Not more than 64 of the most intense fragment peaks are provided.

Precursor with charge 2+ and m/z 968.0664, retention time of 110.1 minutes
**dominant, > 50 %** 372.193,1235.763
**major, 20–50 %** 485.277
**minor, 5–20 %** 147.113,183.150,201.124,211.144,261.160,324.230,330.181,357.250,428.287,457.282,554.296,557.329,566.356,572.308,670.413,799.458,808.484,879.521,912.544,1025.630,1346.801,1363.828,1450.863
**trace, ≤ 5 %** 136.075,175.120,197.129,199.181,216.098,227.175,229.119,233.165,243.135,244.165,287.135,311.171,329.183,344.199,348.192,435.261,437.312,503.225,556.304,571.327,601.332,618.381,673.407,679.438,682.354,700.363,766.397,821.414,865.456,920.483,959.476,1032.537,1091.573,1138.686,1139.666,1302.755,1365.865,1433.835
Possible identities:
  [-18.0106]-EIFLSQPILLELEAPLK, 75%
Marked peaks: 147.113: y1+ | 357.250: y3+ | 428.287: y4+ | 557.329: y5+ | 670.413: y6+ | 799.458: y7+ | 912.544: y8+ | 1025.630: y9+ | 1235.763: y11+ | 618.381: y11++ | 1363.828: y12+ | 1450.863: y13+ | 372.193: b3+ | 485.277: b4+ | 572.308: b5+ | 700.363: b6+ | 1346.801: y12-NH3+ | 673.407: y12-H2O++ | 1433.835: y13-NH3+ | 554.296: b5-H2O+ | 682.354: b6-H2O+ | 197.129: a2+ | 344.199: a3+ | 457.282: a4+ | 183.150: int. PI-CO | 199.181: int. IL-CO | 201.124: int. LS | 211.144: int. PI | 216.098: int. SQ | 227.175: int. IL | 233.165: int. IF-CO | 243.135: int. LE | 261.160: int. IF | 311.171: int. LSQ-H2O | 324.230: int. PIL | 329.183: int. LSQ | 330.181: int. FLS-H2O | 348.192: int. FLS | 437.312: int. PILL | 566.356: int. PILLE | 679.438: int. PILLEL

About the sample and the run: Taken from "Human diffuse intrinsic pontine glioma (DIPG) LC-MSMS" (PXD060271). The sample comes from Homo sapiens. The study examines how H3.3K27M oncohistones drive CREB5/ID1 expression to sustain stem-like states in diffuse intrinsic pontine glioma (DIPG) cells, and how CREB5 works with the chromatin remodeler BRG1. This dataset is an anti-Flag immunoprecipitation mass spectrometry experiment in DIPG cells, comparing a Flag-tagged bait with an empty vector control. Digestion: trypsin. The spectra come from Q Exactive HF, and fragmentation was by HCD.